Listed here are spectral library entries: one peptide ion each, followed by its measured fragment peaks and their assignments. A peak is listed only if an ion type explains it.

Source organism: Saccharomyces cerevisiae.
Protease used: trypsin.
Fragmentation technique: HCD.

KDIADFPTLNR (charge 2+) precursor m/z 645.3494
120.081 / 15 imm. F
175.119 / 23 y1
226.120 / 27 b2-H2O
227.105 / 13 b2-NH3
244.131 / 31 b2
329.221 / 13 a3
357.217 / 15 b3
543.279 / 16 b5
600.350 / 72 y5
747.419 / 100 y6
862.439 / 58 y7
933.487 / 82 y8
1046.571 / 49 y9
1161.592 / 75 y10
ID confidence: 99%

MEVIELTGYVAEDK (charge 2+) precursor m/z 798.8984
104.053 / 14 imm. M
129.103 / 8 y1-H2O
130.087 / 3 y1-NH3
136.077 / 8 imm. Y
147.114 / 9 y1
185.166 / 14 VI-CO internal
201.125 / 5 EV-CO internal
211.108 / 3 EV-H2O internal
213.161 / 7 VI internal
215.141 / 7 LT internal
229.119 / 8 EV internal
233.096 / 27 a2
243.136 / 8 IE internal
261.092 / 100 b2
262.141 / 13 y2
272.161 / 3 LTG internal
320.164 / 3 GYV internal
322.142 / 4 TGY internal
342.206 / 7 EVI internal
356.222 / 2 IEL internal
360.161 / 50 b3
373.176 / 4 y3-H2O
391.186 / 7 y3
421.209 / 3 TGYV internal
435.227 / 3 LTGY internal
462.224 / 23 y4
561.291 / 15 y5
574.293 / 3 a5
602.295 / 4 b5
724.356 / 8 y6
781.376 / 26 y7
882.426 / 34 y8
995.509 / 24 y9
1106.547 / 7 y10-H2O
1124.552 / 27 y10
1237.633 / 20 y11
1336.722 / 7 y12
ID confidence: 99%

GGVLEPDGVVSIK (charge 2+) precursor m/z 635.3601
102.055 / 13 imm. E
129.103 / 44 y1-H2O
130.087 / 18 y1-NH3
147.114 / 31 y1
214.119 / 57 b3
260.198 / 14 y2
327.206 / 10 b4
407.739 / 17 y8++
446.303 / 26 y4
602.389 / 15 y6
814.471 / 100 y8
925.493 / 10 y9-H2O
943.523 / 25 y9
1056.594 / 11 y10
ID confidence: 99%